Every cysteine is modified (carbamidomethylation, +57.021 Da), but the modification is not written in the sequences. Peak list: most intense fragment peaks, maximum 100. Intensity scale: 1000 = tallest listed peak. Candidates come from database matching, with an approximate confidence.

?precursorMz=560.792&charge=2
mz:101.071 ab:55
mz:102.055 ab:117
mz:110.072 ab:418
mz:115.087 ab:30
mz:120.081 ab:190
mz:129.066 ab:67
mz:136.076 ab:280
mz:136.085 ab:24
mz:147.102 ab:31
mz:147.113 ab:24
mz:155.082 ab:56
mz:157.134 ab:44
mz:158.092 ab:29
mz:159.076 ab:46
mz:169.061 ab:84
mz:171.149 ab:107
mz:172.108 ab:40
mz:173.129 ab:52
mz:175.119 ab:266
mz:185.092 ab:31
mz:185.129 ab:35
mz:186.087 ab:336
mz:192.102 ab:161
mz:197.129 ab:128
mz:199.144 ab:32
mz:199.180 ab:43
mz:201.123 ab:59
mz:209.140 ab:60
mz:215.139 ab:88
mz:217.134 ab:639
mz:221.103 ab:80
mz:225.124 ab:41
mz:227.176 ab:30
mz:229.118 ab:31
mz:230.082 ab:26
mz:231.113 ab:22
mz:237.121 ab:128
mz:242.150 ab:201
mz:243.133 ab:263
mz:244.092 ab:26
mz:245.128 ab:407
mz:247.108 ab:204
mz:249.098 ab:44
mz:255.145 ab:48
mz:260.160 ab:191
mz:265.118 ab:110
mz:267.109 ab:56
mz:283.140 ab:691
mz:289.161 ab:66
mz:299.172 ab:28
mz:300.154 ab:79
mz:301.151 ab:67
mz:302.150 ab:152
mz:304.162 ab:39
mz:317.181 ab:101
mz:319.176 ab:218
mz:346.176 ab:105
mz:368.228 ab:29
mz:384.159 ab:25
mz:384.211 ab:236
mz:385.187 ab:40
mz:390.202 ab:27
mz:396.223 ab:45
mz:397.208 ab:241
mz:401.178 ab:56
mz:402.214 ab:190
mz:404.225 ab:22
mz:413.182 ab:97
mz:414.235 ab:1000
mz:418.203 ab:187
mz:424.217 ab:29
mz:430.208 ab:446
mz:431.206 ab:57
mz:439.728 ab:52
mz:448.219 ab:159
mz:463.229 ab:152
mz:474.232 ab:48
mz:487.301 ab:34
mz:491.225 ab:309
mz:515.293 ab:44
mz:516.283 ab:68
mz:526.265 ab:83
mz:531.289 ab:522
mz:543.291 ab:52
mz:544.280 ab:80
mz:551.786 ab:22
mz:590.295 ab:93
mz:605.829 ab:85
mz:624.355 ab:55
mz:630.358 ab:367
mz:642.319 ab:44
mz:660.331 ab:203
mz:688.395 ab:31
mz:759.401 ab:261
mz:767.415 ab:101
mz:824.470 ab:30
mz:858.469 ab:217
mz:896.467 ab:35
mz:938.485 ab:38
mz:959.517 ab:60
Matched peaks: 101.071 = imm. Q; 102.055 = imm. E; 110.072 = imm. H; 158.092 = y1-17; 175.119 = y1; 197.129 = a2; 225.124 = b2; 304.162 = y2; 384.211 = y6^2+; 401.178 = y3-17; 418.203 = y3; 439.728 = y7-18^2+; 463.229 = a4; 491.225 = b4; 531.289 = y4; 551.786 = precursor-18^2+; 590.295 = b5; 630.358 = y5; 767.415 = y6; 896.467 = y7
Putative peptide: (-17.03)-QIEHVINER
Estimated confidence: 0.99
Modifications: cyclisation to pyroglutamate on the N-terminus; Formula: C48H77N15O16; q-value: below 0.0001; Protein match: cGMP-dependent protein kinase (CPKG1, Q695H0); Precursor neutral mass: 1119.569 Da; Residues the ladder does not order: Q1-I2

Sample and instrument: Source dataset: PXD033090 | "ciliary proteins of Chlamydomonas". The sample material stems from Chlamydomonas reinhardtii. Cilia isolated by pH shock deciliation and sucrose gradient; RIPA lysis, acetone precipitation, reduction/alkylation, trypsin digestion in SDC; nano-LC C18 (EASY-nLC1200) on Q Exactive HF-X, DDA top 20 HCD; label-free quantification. Recorded for this sample: strain: 21gr (CC-1690, mt+); genotype: wild type; material: cilia. enzyme=trypsin. Fragmentation used: HCD.